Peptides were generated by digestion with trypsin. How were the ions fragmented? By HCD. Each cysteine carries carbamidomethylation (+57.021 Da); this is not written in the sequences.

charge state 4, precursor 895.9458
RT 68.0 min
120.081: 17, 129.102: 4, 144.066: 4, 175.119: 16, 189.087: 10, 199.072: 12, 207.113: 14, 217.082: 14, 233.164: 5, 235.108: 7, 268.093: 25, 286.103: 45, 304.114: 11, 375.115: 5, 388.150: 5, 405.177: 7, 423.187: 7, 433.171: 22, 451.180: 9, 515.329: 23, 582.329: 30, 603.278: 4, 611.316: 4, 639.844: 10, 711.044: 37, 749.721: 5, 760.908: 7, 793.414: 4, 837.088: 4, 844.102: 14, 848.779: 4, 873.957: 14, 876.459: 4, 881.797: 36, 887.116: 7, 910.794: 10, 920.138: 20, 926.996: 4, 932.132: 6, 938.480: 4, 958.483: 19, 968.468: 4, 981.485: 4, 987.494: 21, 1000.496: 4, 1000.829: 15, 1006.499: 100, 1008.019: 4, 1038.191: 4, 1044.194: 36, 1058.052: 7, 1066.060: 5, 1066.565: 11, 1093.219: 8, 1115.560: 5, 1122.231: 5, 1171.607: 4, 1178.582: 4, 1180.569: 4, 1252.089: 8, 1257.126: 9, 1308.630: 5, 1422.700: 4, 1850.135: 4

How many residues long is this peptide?
It has 32 residues.

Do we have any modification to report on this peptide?
No modification to report.

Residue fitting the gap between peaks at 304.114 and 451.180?
The match is phenylalanine (F): gap 147.066, residue mass 147.068.

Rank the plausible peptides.
DTSFLGSDDIGNIDVREPELEDLTRYDVGAIR
Certainty: probable, 90%
Could also be: none found

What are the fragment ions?
175.119 is y1, 515.329 is y5, 793.414 is y7, 582.329 is y10++, 639.844 is y11++, 760.908 is y13++, 873.957 is y15++, 938.480 is y16++, 1066.060 is y18++, 711.044 is y18+++, 844.102 is y22+++, 881.797 is y23+++, 920.138 is y24+++, 958.483 is y25+++, 987.494 is y26+++, 1006.499 is y27+++, 1044.194 is y28+++, 1093.219 is y29+++, 1122.231 is y30+++, 217.082 is b2, 304.114 is b3, 451.180 is b4, 1008.019 is y17-NH3++, 1171.607 is y20-NH3++, 1257.126 is y22-NH3++, 199.072 is b2-H2O, 286.103 is b3-H2O, 433.171 is b4-H2O, 603.278 is b6-H2O, 189.087 is a2, 423.187 is a4, 207.113 is int SF-CO, 235.108 is int SF, 375.115 is int GSDD, 120.081 is F immonium, 1066.565 is y18++ isotope

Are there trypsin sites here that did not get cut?
The missed-cleavage count is 2, with no cut after R16 and R25.

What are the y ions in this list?
y1, y5, y7, y10, y11, y13, y15, y16, y18, y22, y23, y24, y25, y26, y27, y28, y29 and y30.